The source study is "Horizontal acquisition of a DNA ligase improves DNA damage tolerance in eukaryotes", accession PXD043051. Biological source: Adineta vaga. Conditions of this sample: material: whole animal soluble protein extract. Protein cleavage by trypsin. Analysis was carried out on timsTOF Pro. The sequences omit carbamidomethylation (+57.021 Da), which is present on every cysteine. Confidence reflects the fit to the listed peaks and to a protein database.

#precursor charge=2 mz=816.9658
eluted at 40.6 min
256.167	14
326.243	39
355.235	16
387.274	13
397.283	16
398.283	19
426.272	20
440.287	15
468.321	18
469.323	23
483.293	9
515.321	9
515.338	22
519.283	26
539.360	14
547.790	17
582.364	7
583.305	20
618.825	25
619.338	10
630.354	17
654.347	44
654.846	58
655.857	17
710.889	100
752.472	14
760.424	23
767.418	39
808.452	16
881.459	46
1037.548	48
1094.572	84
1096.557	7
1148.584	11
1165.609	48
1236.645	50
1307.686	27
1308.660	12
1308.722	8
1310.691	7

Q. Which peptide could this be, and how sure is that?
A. {"IVLAAAGGVNHDQLVR": "secure"}

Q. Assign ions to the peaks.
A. LAA internal 256.167; b3 326.243; VLAA internal 355.235; y3 387.274; b4 397.283; b5 468.321; y4 515.338; y9^2 519.283; b6 539.360; y10^2 547.790; y11^2 583.305; y12^2 618.825; y5 630.354; y13^2 654.347; y13^2 13C 654.846; y14^2 710.889; b9 752.472; y15^2 760.424; y6 767.418; precursor-17^2 808.452; y7 881.459; y9 1037.548; y10 1094.572; y11-17 1148.584; y11 1165.609; y12 1236.645; y13 1307.686